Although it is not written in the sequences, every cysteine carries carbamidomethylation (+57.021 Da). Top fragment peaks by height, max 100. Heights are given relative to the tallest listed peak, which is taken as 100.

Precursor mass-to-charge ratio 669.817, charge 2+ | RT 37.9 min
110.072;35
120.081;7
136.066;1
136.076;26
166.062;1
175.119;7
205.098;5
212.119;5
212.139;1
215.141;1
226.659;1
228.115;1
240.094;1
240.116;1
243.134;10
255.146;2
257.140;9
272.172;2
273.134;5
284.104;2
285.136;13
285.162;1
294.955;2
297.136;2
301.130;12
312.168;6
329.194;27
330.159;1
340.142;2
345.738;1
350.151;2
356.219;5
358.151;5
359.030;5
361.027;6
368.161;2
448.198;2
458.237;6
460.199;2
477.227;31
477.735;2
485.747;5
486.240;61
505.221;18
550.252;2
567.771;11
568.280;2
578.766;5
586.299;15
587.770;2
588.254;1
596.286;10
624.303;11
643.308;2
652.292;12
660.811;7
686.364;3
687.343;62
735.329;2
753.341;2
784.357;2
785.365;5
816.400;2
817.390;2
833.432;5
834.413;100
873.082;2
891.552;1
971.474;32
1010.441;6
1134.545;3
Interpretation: FGYHFTQQ(deam)GPR (98%)
Mods: deamidation on Q8
Bonds covered: 10 of 10
Measured neutral mass: 1337.619 Da
Stretches of unproven order: none
What each peak is: 110.072 (Imm-H) | 120.081 (Imm-F) | 136.076 (Imm-Y) | 175.119 (y1) | 205.098 (b2) | 255.146 (y2-17) | 272.172 (y2) | 273.134 (int. YH-28) | 285.136 (y5-17^2+) | 301.130 (int. YH) | 312.168 (y3-17) | 329.194 (y3) | 350.151 (b3-18) | 358.151 (int. GYH) | 368.161 (b3) | 448.198 (int. YHF) | 458.237 (y4) | 477.227 (a4) | 486.240 (y8^2+) | 505.221 (b4) | 567.771 (y9^2+) | 586.299 (y5) | 587.770 (y10-17^2+) | 596.286 (y10^2+) | 652.292 (b5) | 660.811 (precursor-18^2+) | 687.343 (y6) | 735.329 (b6-18) | 753.341 (b6) | 816.400 (y7-18) | 817.390 (y7-17) | 834.413 (y7) | 971.474 (y8) | 1010.441 (b8) | 1134.545 (y9)

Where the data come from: The sample comes from Homo sapiens. The proteins underwent trypsin digestion. The peptide ions were fragmented by HCD.